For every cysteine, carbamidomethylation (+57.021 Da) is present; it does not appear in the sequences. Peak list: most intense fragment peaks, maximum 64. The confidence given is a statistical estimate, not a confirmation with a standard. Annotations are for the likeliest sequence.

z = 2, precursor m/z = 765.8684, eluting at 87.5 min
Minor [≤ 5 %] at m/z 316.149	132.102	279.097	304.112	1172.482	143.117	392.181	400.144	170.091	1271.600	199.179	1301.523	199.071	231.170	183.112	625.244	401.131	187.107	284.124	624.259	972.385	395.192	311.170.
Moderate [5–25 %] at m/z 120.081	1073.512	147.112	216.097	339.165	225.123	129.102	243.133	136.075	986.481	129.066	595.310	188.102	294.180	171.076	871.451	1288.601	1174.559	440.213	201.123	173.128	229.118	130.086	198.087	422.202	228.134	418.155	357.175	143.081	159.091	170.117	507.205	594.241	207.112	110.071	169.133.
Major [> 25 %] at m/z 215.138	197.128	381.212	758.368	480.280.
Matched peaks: y1 +K = 147.112 | y2 +F = 294.180 | y3 +S = 381.212 | y4 +V = 480.280 | y5 +D = 595.310 | y6 +Y = 758.368 | y7 +I = 871.451 | y8 +D = 986.481 | y9 +S = 1073.512 | y10 +T = 1174.559 | y11 +N = 1288.601 | b2 +EI = 243.133 | b3 +N = 357.175 | y1-H2O = 129.102 | y1-NH3 = 130.086 | b2-H2O = 225.123 | b3-H2O = 339.165 | b4-H2O = 440.213 | a2 = 215.138 | int VS = 187.107 | int NT-CO = 188.102 | int NT-H2O = 198.087 | int DI-CO = 201.123 | int NT = 216.097 | int IN = 228.134 | int DI = 229.118 | int YD = 279.097 | int TSD = 304.112 | int SDI = 316.149 | int DIY = 392.181 | int NTSD = 418.155 | int DIYD = 507.205 | Imm-F = 120.081 | Imm-Y = 136.075
Candidate peptides:
1. EINTSDIYDVSFK | firm, 99%
Modified residues: none; Monoisotopic mass: 1529.7250 Da; Share of listed intensity explained: 74%; Bond coverage: 11 of 12; Protein's organism: Danio rerio; Residues the ladder does not order: E1-I2

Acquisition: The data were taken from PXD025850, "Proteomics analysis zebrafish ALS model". Sample species: Danio rerio. Experimental condition: material: whole larvae; time: 6 days post fertilization. Cleaved with trypsin. Acquired on Q Exactive.